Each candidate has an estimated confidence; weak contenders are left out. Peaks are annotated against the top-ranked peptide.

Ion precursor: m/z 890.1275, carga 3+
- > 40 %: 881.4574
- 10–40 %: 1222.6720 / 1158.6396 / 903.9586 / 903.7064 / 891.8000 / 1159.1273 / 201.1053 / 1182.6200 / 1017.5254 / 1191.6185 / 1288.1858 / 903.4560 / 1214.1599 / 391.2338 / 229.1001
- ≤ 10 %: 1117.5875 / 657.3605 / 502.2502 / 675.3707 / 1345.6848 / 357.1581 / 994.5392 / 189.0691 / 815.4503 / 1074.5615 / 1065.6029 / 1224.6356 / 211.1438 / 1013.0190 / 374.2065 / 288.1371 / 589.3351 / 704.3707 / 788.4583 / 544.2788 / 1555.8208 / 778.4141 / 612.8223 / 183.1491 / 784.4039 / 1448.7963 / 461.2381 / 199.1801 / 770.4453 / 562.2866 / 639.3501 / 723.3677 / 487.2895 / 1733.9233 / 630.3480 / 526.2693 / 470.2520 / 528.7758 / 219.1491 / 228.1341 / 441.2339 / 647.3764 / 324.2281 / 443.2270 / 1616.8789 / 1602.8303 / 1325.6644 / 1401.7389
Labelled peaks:
189.0691: b2
288.1371: b3
502.2502: y4
630.3480: y5
903.9586: y16²⁺
1017.5254: y18²⁺
1117.5875: y20²⁺
1602.8303: y14
What it could be: {"GMVFSINLGFSDLTNKEGKKPEEK": 0.90}
Chemical formula: C118H190N30O38S
Calculated mass: 2667.3578 Da
Precursor error: +1.1 ppm
Share of listed intensity explained: 13%
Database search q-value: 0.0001
Precursor neutral mass: 2667.361 Da
Order not shown by the fragments: G1-M2, S5-I6, N7-L8, G9-F10, S11-K19, P21-K24

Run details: Species: Mus musculus. Sample details: material: nuclear extract; extract: GFP-trap immunoprecipitate. Digestion protease: trypsin. Mass spectrometer Q Exactive HF-X, fragmentation HCD.